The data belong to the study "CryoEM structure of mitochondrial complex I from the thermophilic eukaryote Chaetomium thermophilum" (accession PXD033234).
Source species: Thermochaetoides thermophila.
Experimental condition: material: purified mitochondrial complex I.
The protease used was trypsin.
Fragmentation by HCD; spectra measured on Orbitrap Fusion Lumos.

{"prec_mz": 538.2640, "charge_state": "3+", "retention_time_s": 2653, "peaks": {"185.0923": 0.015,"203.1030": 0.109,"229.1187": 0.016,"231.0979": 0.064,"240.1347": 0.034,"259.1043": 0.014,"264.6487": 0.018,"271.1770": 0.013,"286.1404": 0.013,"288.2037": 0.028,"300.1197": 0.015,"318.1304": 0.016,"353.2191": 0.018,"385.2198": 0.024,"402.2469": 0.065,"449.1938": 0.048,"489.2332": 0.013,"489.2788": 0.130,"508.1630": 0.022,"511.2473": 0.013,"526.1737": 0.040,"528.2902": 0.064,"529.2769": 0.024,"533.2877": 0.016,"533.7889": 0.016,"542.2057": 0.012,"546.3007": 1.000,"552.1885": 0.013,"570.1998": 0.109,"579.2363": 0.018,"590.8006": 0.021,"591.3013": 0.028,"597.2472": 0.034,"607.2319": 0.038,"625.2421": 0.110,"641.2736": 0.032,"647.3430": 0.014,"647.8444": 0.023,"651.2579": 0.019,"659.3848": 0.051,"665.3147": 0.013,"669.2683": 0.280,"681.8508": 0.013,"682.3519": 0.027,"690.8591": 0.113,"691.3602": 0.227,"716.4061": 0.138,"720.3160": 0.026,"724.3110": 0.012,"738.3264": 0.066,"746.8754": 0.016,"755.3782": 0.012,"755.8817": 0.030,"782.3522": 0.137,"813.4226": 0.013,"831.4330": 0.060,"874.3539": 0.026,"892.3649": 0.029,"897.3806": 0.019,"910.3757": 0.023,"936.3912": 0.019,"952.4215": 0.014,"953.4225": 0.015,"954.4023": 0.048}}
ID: TESIDVLDGLGSNIR, carrying an aluminium ion in place of three protons (+23.958 Da) at an undetermined site
Confidence in the match: very likely, 90%
Species: Chaetomium thermophilum
Peak assignments:
| m/z | ion |
|---|---|
| 203.1030 | a2+ |
| 229.1187 | internal LD |
| 231.0979 | b2+ |
| 259.1043 | internal GSN |
| 264.6487 | y5-H2O++ |
| 271.1770 | y2-NH3+ |
| 286.1404 | internal LDG |
| 288.2037 | y2+ |
| 300.1197 | b3-H2O+ |
| 318.1304 | b3+ |
| 385.2198 | y3-NH3+ |
| 402.2469 | y3+ |
| 489.2788 | y4+ |
| 528.2902 | y5-H2O+ |
| 529.2769 | y5-NH3+ |
| 542.2057 | a5+ |
| 546.3007 | y5+ |
| 552.1885 | b5-H2O+ |
| 570.1998 | b5+ |
| 641.2736 | a6+ |
| 651.2579 | b6-H2O+ |
| 659.3848 | y6+ |
| 669.2683 | b6+ |
| 716.4061 | y7+ |
| 782.3522 | b7+ |
| 813.4226 | y8-H2O+ |
| 831.4330 | y8+ |
| 897.3806 | b8+ |
| 936.3912 | b9-H2O+ |
| 954.4023 | b9+ |